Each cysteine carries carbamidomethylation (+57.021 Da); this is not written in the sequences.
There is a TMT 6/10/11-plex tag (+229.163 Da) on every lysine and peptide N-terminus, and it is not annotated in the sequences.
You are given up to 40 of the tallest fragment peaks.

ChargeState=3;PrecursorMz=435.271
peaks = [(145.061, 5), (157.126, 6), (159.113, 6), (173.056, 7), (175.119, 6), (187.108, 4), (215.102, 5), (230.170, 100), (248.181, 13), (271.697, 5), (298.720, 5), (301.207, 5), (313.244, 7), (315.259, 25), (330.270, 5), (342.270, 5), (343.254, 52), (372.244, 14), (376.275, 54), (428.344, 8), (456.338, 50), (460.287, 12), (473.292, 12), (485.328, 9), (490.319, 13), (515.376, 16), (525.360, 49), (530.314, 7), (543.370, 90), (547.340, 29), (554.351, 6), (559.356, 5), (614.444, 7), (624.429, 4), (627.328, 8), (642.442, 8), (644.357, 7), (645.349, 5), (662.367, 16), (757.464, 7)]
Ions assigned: intact tag at 230.17, b3 at 543.37, y1 at 376.28, b1 at 343.25, b2 at 456.34, b3-H2O at 525.36, y3 at 547.34, a1 at 315.26, y4 at 662.37, a3 at 515.38, y2 at 490.32, y2-NH3 at 473.29, b4 at 642.44, a2 at 428.34, b5 at 757.46, a4 at 614.44, y3-NH3 at 530.31, y4-H2O at 644.36, int DG at 173.06, int SV-CO at 159.11, int DG-CO at 145.06, int VD at 215.10, b4-H2O at 624.43, int SV at 187.11
Proposed sequence: ILSVDGNK
Confidence: high, 99%
Alternatives: none found
PTMs: only the fixed ones
Elemental formula: C52[13C]8H104N12[15N]2O17
Calculated monoisotopic mass: 1302.7913 Da
Bonds covered: 7 of 7
From protein: Transcription elongation factor SPT5 (SUPT5H, O00267)
Residues: 440-447
Species: Homo sapiens
Measured neutral mass: 1302.791 Da
Residues whose order the peaks leave open: none

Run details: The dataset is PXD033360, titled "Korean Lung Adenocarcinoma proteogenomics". Sample species: Homo sapiens. Sample conditions: material: lung tissue; clinical group: never-smoker lung adenocarcinoma without EGFR or ALK alteration; extract: tryptic peptides, high-pH reversed-phase fraction, global proteome; fraction: 15. Proteolysis was carried out with trypsin. MS/MS on Q Exactive, fragmentation by HCD.